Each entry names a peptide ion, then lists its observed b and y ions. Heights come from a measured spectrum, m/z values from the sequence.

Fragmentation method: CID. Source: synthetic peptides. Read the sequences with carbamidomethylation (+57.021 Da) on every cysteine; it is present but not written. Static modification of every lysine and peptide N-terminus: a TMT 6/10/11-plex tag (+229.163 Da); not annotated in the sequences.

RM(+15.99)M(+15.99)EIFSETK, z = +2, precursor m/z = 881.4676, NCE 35
376.28 18 y(1)
386.27 9 b(1)
477.32 45 y(2)
693.40 9 y(4)
809.38 91 b(4)
840.47 100 y(5)
953.55 36 y(6)
1285.61 18 b(8)

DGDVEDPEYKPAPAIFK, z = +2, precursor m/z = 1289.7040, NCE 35
376.28 3 y(1)
517.25 9 b(3)
523.34 8 y(2)
616.31 2 b(4)
636.43 2 y(3)
745.36 6 b(5)
746.97 12 y(9)^2
803.90 2 b(10)^2
804.52 12 y(5)
860.38 100 b(6)
875.56 2 y(6)
887.95 3 b(12)^2
917.53 3 y(12)^2
957.44 1 b(7)
971.99 2 b(14)^2
972.61 29 y(7)
982.05 2 y(13)^2
1028.54 3 b(15)^2
1031.58 10 y(14)^2
1086.48 4 b(8)
1089.10 1 y(15)^2
1102.07 4 b(16)^2
1117.61 15 y(16)^2
1249.54 6 b(9)
1329.87 4 y(8)
1492.93 5 y(9)
1606.80 9 b(10)
1719.02 50 y(11)
1774.89 3 b(12)
1834.05 2 y(12)
1942.98 2 b(14)

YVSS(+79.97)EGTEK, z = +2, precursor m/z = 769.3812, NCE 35
332.20 2 y(4)^2
376.28 99 y(1)
393.23 86 b(1)
396.72 9 y(5)^2
480.22 7 y(6)^2
492.30 81 b(2)
505.32 24 y(2)
523.73 11 y(7)^2
573.27 12 y(8)^2
579.33 62 b(3)
606.37 29 y(3)
663.39 100 y(4)
746.33 80 b(4)
792.43 97 y(5)
875.37 14 b(5)
932.40 6 b(6)
959.43 22 y(6)
1033.44 10 b(7)
1046.46 46 y(7)
1145.53 23 y(8)
1162.49 28 b(8)

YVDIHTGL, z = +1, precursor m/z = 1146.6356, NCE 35
393.23 6 b(1)
427.23 2 y(4)
492.30 8 b(2)
540.31 3 y(5)
607.33 100 b(3)
655.34 3 y(6)
720.41 59 b(4)
754.41 4 y(7)
857.47 55 b(5)
958.52 33 b(6)
1015.54 20 b(7)